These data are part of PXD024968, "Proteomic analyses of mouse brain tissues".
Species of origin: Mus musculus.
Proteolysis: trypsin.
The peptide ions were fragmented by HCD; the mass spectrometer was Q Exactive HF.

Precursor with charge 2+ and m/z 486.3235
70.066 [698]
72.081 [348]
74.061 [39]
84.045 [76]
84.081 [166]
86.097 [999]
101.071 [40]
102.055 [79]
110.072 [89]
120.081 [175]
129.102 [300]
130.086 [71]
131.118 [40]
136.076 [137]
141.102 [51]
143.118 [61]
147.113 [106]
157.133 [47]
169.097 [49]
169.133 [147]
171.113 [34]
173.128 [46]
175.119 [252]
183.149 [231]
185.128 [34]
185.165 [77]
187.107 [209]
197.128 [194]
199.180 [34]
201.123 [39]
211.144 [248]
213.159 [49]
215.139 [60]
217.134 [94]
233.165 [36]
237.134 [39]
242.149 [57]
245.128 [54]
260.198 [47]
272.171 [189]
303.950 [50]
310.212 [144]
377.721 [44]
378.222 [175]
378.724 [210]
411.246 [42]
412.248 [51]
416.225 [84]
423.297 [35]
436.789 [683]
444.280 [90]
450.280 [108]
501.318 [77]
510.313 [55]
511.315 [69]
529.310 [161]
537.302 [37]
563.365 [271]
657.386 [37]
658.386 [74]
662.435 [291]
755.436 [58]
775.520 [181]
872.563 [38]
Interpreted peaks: 70.066 -> Imm-P | 72.081 -> Imm-V | 84.081 -> Imm-K-NH3 | 86.097 -> Imm-L/I | 120.081 -> Imm-F | 169.133 -> a2 | 175.119 -> y1 | 183.149 -> internal PL-CO | 185.165 -> internal LV-CO | 197.128 -> b2 | 211.144 -> internal PL | 213.159 -> internal LV | 310.212 -> b3 | 423.297 -> internal PLVI | 436.789 -> y7++ | 450.280 -> y3 | 563.365 -> y4 | 662.435 -> y5 | 775.520 -> y6 | 872.563 -> y7
Shortlist:
  VPLVIFKR, 99%
Modifications: none
Chemical formula: C48H82N12O9
Monoisotopic mass: 970.6328 Da
Backbone bonds with an ion: 6 of 7
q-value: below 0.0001
Observed mass: 970.632 Da
Order not shown by the fragments: F6-K7